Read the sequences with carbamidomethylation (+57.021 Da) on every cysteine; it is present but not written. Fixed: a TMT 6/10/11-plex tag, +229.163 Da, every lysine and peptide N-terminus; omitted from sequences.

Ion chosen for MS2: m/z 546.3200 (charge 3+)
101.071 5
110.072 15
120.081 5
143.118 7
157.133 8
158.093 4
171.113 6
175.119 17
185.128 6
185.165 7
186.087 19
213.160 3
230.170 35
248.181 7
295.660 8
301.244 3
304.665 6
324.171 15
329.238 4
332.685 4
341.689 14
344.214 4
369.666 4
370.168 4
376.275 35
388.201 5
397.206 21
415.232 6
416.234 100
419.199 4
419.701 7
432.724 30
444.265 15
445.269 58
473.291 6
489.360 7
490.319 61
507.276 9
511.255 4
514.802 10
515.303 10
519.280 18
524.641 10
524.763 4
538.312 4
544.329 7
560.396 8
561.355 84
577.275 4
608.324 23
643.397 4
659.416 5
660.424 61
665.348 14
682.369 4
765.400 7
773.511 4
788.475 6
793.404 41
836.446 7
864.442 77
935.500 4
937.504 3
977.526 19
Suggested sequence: NYTGQAIVANK, 99%
Calculated monoisotopic mass: 1635.9350 Da
Precursor error: +1.9 ppm
Bond coverage: 10 of 10
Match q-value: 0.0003
Specificity: one end was not made by the enzyme
Fragment annotation: 376.275 = y1 | 490.319 = y2 | 561.355 = y3 | 660.424 = y4 | 773.511 = y5 | 344.214 = b1 | 507.276 = b2 | 608.324 = b3 | 665.348 = b4 | 793.404 = b5 | 864.442 = b6 | 977.526 = b7 | 473.291 = y2-NH3 | 544.329 = y3-NH3 | 643.397 = y4-NH3 | 836.446 = a6 | 143.118 = int VA-CO | 157.133 = int AI-CO | 158.093 = int GQ-CO | 171.113 = int VA | 185.128 = int AI | 185.165 = int IV-CO | 186.087 = int GQ | 213.160 = int IV | 101.071 = imm(Q) | 230.170 = cleaved tag

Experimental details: Origin (species): Oceanidesulfovibrio marinus. A sulfate-reducing bacterium isolated from deep-sea cold seep sediment was grown in sulfate-reducing medium with different added sulfur sources (sulfate, thiosulfate, sulfite, sulfide) or incubated in situ at a cold seep versus the laboratory, and its proteome was compared by TMT-labelled quantitative proteomics. The runs are high-pH reverse-phase fractions of a pooled TMT-labelled peptide mixture. Experimental condition: run type: fraction series; strain: CS1; material: cells. Enzyme used for proteolysis: trypsin. Acquisition details: instrument Q Exactive Plus, fragmentation HCD.